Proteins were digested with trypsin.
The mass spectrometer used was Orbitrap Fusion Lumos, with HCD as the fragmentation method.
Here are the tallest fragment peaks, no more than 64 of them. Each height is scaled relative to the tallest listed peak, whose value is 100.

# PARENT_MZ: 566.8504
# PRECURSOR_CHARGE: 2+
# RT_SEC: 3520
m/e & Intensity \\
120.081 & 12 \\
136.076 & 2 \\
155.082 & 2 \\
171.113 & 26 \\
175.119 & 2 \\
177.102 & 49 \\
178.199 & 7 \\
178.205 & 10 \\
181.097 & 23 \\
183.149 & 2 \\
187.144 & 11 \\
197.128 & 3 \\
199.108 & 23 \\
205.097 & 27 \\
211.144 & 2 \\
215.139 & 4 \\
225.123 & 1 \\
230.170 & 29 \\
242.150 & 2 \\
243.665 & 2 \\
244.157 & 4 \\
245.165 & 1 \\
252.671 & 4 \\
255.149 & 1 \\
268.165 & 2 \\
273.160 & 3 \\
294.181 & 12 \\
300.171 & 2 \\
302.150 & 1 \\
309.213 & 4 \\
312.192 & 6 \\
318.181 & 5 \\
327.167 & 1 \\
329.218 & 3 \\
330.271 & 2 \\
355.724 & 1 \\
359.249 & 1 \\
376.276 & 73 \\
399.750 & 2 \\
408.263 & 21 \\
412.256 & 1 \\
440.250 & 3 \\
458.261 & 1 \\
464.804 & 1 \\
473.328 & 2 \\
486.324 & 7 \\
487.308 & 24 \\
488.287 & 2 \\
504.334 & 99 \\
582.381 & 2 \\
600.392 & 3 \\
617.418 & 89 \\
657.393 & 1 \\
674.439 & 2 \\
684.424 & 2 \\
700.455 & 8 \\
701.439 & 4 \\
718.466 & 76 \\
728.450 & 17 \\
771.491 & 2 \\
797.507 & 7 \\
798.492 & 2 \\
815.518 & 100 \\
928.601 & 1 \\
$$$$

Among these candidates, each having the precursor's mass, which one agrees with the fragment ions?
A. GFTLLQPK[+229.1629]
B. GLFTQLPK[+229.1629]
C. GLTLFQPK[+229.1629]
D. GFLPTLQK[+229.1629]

GFLPTLQK[+229.1629], listed as D.

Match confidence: very strong, 99%
Ions assigned:
120.081	imm F
171.113	PT-CO internal
177.102	a2
181.097	PT-H2O internal
183.149	LP-CO internal
187.144	TL-CO internal
197.128	TL-H2O internal
199.108	PT internal
205.097	b2
211.144	LP internal
215.139	TL internal
230.170	cleaved tag
242.150	LQ internal
294.181	LPT-H2O internal
300.171	b3-H2O
312.192	LPT internal
318.181	b3
359.249	y1-NH3
376.276	y1
399.750	y5-NH3^2
408.263	y5^2
440.250	PTLQ internal
464.804	y6^2
486.324	y2-H2O
487.308	y2-NH3
504.334	y2
600.392	y3-NH3
617.418	y3
700.455	y4-H2O
701.439	y4-NH3
718.466	y4
797.507	y5-H2O
798.492	y5-NH3
815.518	y5
928.601	y6